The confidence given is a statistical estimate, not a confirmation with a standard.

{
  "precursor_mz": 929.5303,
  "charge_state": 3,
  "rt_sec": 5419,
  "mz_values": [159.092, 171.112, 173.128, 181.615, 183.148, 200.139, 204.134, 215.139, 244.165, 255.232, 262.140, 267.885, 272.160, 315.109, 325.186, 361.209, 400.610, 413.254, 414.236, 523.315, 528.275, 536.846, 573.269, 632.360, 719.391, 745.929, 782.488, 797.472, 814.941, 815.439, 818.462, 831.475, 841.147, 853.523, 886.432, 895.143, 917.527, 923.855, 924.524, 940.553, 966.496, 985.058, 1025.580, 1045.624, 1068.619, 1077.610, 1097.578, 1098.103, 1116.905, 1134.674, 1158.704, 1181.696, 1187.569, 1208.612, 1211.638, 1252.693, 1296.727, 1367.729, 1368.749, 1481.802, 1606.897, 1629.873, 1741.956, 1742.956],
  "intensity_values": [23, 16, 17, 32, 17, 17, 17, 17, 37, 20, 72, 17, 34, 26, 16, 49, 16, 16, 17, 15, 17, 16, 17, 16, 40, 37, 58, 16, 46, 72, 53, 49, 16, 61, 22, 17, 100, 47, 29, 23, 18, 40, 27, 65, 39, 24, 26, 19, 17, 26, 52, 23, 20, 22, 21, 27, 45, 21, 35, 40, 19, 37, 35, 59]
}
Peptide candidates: none found
Neutral mass: 2785.569 Da

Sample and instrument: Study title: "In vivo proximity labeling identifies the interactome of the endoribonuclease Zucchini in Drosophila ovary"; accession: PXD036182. Organism: Drosophila melanogaster. The sample: material: ovary; genotype: transgenic Zucchini-TurboID; treatment: bait: Zucchini-TurboID; extract: streptavidin-enriched biotinylated peptides. The proteins underwent trypsin digestion. Measured on Orbitrap Eclipse (HCD).